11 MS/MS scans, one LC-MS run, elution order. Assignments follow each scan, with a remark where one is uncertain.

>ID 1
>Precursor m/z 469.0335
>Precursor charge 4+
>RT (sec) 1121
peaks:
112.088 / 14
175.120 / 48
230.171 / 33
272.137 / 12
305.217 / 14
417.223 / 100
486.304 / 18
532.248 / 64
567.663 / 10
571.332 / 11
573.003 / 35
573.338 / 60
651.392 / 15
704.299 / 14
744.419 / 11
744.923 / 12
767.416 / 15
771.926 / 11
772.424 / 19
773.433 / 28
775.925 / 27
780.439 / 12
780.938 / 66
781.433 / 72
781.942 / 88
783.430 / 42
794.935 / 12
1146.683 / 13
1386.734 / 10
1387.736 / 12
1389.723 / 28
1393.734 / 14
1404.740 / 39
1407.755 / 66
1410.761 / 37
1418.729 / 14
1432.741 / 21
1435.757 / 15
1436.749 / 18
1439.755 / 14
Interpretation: (+304.21)-K(+304.21)K(+304.21)GDDQNR, moderate, 80%
What each peak is: 112.088 immonium R-NH3 | 175.120 y1+ | 272.137 y2-NH3+ | 305.217 tag ion | 417.223 y3+ | 486.304 b5+++ | 532.248 y4+ | 704.299 y6+

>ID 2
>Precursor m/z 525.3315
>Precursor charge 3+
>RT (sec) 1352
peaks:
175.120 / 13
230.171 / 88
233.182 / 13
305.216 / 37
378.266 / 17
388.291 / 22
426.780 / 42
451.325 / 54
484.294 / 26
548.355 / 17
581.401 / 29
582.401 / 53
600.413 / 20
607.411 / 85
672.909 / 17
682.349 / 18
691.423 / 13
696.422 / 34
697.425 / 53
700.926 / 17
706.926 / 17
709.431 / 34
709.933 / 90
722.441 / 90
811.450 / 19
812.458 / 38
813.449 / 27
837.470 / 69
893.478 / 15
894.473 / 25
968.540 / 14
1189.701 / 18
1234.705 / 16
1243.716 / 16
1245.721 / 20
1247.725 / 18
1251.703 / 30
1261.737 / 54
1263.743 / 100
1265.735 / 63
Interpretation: unassigned

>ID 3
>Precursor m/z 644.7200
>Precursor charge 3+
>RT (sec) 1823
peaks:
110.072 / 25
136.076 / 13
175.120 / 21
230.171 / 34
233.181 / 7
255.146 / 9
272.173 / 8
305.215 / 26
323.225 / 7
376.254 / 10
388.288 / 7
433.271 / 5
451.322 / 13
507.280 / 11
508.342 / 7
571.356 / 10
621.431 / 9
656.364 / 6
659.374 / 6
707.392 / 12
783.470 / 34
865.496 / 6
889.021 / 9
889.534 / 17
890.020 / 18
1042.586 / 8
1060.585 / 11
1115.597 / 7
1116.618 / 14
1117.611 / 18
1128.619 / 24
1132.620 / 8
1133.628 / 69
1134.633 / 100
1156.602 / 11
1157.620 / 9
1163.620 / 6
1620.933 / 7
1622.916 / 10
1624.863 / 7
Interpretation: (+304.21)-AC(+57.02)K(+304.21)VEDLGK(+304.21), high, 85%
Precursor mass error: +2.6 ppm; Source protein: WD repeat-containing protein 48 (Wdr48, Q8BH57); Residues: 392-400; Order not fixed by the main ion series: C2-V4, E5-D6
What each peak is: 305.215 tag ion | 376.254 b1+ | 451.322 y1+ | 508.342 y2+ | 621.431 y3+ | 656.364 b6++ | 865.496 y5+

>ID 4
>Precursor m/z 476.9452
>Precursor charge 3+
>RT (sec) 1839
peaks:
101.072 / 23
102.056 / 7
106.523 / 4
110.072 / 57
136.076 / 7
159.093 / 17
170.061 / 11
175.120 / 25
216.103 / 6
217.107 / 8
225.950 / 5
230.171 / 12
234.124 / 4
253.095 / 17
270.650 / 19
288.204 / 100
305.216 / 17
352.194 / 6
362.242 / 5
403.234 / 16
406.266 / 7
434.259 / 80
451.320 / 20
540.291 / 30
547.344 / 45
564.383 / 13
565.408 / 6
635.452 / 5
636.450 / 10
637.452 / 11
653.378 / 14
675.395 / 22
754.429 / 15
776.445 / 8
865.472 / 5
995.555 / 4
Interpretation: (+304.21)-EQLTSDK(+304.21), low, 50%
What each peak is: 101.072 immonium Q | 102.056 immonium E | 305.216 tag ion | 406.266 a1+ | 434.259 b1+ | 451.320 y1+ | 653.378 y3+ | 675.395 b3+ | 754.429 y4+ | 776.445 b4+ | 995.555 y6+

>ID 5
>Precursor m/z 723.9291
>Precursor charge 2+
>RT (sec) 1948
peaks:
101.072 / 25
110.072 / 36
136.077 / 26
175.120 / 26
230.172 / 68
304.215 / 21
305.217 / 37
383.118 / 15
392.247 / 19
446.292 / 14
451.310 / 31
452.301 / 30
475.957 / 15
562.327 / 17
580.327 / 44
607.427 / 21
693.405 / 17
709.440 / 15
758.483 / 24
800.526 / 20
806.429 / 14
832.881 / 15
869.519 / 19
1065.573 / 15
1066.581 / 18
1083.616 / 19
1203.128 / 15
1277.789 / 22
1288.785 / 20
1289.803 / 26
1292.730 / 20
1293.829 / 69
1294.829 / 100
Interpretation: no confident match

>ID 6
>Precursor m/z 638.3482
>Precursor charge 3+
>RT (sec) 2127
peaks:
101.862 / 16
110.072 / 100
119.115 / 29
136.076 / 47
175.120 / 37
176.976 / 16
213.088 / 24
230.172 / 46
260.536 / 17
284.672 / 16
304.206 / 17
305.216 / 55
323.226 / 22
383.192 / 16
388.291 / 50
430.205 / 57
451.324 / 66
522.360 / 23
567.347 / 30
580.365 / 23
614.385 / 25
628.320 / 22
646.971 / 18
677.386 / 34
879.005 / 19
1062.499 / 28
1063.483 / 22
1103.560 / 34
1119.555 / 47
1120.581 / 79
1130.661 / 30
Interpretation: unidentified

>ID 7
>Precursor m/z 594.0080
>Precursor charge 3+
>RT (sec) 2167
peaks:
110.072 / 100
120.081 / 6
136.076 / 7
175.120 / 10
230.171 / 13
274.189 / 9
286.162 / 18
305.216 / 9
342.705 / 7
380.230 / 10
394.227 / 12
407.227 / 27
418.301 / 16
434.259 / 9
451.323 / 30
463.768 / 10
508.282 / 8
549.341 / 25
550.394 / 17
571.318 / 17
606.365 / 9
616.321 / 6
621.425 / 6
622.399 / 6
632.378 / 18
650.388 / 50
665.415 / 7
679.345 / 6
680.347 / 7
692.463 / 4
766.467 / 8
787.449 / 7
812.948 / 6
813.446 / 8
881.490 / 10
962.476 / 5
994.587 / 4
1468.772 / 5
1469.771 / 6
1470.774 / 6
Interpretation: (+304.21)-LQPTVRTYVENR, very low, 20% or (+304.21)-EIHTIQDMGK(+304.21), very low, 15%
Different peptides fit this precursor.
What each peak is (top candidate): 136.076 immonium Y | 175.120 y1+ | 305.216 tag ion | 418.301 b1+ | 632.378 b8++ | 680.347 y5+

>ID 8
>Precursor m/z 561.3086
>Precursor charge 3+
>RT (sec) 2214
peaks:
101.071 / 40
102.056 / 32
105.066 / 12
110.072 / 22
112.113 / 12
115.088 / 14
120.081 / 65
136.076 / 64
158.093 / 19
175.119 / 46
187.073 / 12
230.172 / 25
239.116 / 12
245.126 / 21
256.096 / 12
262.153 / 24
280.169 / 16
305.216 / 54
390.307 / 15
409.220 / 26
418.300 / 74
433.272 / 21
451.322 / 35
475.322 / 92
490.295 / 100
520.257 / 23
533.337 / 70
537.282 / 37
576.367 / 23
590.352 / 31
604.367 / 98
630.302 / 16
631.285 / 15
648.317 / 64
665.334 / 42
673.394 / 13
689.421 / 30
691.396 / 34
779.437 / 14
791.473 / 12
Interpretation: unidentified

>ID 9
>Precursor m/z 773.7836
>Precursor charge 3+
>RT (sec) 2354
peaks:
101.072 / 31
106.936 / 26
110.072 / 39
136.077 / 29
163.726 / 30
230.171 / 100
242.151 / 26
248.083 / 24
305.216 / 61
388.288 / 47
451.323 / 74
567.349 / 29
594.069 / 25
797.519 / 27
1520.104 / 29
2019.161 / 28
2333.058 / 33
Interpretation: no reliable match

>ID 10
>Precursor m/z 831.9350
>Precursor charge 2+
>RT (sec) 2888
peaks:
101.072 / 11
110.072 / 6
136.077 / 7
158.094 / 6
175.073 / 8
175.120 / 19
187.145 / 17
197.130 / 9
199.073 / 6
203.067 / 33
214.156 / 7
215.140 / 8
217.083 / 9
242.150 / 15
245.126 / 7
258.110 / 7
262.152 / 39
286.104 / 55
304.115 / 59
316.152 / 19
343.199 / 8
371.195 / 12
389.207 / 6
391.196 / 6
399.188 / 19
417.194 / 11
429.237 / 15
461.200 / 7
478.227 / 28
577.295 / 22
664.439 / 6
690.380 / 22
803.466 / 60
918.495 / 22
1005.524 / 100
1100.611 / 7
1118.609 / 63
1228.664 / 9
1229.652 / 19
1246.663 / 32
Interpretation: unknown

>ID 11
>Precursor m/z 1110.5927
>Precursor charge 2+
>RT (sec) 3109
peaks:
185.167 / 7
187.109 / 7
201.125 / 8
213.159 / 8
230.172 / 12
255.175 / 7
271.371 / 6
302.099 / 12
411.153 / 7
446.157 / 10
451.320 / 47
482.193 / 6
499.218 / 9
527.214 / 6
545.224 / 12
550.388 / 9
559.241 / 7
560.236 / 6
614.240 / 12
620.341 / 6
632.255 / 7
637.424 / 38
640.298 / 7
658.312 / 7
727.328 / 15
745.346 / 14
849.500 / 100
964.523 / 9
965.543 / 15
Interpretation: (+304.21)-LTC(+57.02)ERGYHDFSVK(+304.21), moderate, 65%
What each peak is: 451.320 y1+ | 550.388 y2+ | 637.424 y3+ | 964.523 b5+

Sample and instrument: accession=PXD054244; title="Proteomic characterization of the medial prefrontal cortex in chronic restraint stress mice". Sample origin: Mus musculus. Sample details: material: medial prefrontal cortex. The enzyme used for digestion was trypsin. The mass spectrometer was Orbitrap Fusion Lumos.